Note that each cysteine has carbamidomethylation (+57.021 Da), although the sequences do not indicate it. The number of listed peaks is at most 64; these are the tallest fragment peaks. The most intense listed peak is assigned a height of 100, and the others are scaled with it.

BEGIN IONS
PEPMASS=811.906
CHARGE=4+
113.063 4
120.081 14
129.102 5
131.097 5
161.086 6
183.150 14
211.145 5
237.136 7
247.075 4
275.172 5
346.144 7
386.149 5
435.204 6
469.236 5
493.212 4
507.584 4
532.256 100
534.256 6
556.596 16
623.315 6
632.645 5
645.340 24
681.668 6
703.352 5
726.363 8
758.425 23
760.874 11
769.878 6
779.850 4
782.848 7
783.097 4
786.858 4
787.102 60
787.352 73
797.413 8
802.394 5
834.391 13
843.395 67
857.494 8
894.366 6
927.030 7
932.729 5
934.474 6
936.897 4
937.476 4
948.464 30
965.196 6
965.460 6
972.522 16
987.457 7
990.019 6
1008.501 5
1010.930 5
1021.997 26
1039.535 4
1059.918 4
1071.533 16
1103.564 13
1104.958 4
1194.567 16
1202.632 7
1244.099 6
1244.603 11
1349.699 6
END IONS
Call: KSEQDTLVHLGNESM[Oxidation]PLFVMDVIIPCQK (very high, 99%)
Modifications: oxidation on M15; Molecular formula: C141H230N36O45S3; Monoisotopic mass: 3243.5978 Da; Share of listed intensity explained: 64%; Backbone bonds with an ion: 14 of 27
Explained peaks:
275.172	y2
435.204	y3
532.256	y4
645.340	y5
758.425	y6
857.494	y7
972.522	y8
1103.564	y9
1202.632	y10
1349.699	y11
802.394	b7
726.363	b13++
769.878	b14++
843.395	b15++
948.464	b17++
632.645	b17+++
1021.997	b18++
681.668	b18+++
1071.533	b19++
1194.567	b21++
1244.099	b22++
937.476	b25+++
129.102	y1-H2O
760.874	b14-H2O++
834.391	b15-H2O++
183.150	PL-CO internal
211.145	PL internal
237.136	VH internal
247.075	MD internal
346.144	VMD internal
386.149	PCQ internal
493.212	FVMD internal
703.352	PLFVMD internal
120.081	imm. F
1244.603	b22++ isotope

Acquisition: The sample derives from Arabidopsis thaliana. The sample: material: aerial parts; treatment: wind 4 m/s for 5 min; genotype: MKK1-TurboID transgenic. Note that the instrument was Orbitrap Fusion Lumos.